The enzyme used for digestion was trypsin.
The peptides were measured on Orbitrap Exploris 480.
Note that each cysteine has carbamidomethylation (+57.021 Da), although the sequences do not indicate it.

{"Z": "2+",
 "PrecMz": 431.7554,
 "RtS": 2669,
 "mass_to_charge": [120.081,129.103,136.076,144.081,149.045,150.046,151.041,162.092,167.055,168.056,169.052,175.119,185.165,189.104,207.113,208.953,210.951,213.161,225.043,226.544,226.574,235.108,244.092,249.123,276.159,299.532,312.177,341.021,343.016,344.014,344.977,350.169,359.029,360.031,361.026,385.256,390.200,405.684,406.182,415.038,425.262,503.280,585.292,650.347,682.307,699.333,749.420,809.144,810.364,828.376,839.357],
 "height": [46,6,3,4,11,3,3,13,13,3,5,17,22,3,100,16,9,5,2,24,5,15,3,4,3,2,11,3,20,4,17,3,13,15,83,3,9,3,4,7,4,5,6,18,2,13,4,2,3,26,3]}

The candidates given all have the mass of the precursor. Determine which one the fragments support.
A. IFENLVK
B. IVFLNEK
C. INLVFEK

(B)

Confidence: almost certain, 99%
Peak labels: 276.16 y2, 390.20 y3, 503.28 y4, 650.35 y5, 749.42 y6, 213.16 b2, 129.10 y1-H2O, 185.17 a2, 120.08 imm. F